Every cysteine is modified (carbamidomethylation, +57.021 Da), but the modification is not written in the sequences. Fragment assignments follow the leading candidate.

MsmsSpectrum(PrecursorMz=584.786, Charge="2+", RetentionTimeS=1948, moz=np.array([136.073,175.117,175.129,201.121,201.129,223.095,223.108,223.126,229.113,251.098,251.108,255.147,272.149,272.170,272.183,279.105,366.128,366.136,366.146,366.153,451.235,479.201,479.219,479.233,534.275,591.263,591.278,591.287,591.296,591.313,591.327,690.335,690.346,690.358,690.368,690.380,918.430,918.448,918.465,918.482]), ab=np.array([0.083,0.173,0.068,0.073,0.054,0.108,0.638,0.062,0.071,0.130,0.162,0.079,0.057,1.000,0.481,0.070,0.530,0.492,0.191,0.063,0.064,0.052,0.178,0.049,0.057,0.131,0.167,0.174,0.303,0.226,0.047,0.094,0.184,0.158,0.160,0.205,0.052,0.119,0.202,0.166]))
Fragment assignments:
136.07 imm(Y)
175.12 y1
223.11 a2
251.10 b2
255.15 y2-17
272.17 y2
366.13 b3
479.22 b4
534.28 y4
591.29 y5
690.36 y6
918.47 y8
Sequences that fit:
1) SYDLVGFDPR	secure
Mods: none
Calculated monoisotopic mass: 1167.5560 Da
Backbone bonds with an ion: 7 of 9
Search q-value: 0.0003
From protein: Hydrolase (SGL43_06456, A0ABN8VEE1)
Position in protein: 140-149
Protein's organism: Streptomyces globisporus
Measured neutral mass: 1167.557 Da

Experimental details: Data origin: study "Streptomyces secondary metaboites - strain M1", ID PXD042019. The sample comes from Streptomyces globisporus. A Streptomyces globisporus isolate (strain M1) from the rhizosphere of a traditional medicinal plant was characterised as a source of antimicrobial secondary metabolites. Its intracellular proteome from mycelium of a three-day broth culture was profiled by a single label-free shotgun proteomics run. Conditions of this sample: strain: M1 (rhizosphere isolate); material: mycelium (intracellular proteins); time: 3 days; extract: tryptic/Lys-C peptides of TCA-precipitated protein. Digestion was done with trypsin. The instrument was TripleTOF 5600.